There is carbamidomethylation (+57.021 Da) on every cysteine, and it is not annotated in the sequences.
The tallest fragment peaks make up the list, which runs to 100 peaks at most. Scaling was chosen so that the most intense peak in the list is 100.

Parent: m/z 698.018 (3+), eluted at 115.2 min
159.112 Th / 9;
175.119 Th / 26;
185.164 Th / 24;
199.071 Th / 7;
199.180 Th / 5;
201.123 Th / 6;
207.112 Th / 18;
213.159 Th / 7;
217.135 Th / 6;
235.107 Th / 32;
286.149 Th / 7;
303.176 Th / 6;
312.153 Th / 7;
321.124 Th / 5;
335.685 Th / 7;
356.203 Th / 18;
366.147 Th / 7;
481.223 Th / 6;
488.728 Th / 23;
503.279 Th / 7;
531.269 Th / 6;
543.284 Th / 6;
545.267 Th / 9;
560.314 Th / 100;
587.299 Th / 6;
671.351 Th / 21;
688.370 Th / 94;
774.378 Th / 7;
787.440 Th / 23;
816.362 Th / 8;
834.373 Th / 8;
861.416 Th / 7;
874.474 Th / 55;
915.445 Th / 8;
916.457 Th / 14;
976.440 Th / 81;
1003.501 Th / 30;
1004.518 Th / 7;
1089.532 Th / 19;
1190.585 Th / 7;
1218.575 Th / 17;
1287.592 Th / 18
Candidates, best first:
  AAGRFPSSSDLESVQGSIQR: 99%
Modifications: none | Chemical formula: C87H142N28O32 | Cleavages seen: 12 of 19 | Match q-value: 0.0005 | Neutral mass: 2091.032 Da | Cleavage: one end was not made by the enzyme | Stretches of unproven order: A1-R4, P6-S8, G16-I18
Explained peaks:
y1: 175.119
internal SI: 201.123
y2-NH3: 286.149
y2: 303.176
y6-H2O^2+: 335.685
b4: 356.203
b10^2+: 488.728
b5: 503.279
y5-NH3: 543.284
b11^2+: 545.267
y5: 560.314
y6-NH3: 671.351
y6: 688.370
b8: 774.378
y7: 787.440
b9: 861.416
y8: 874.474
b10: 976.440
y9: 1003.501
b11: 1089.532
a12: 1190.585
b12: 1218.575
b13-H2O: 1287.592

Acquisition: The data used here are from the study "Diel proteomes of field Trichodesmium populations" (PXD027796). Sample conditions: organism: Trichodesmium; material: colonies of mixed morphology; setting: open ocean surface, subtropical Atlantic; extract: SDS protein extract, tryptic digest. Proteins were proteolysed with trypsin. Tandem mass spectra were obtained on Q Exactive HF.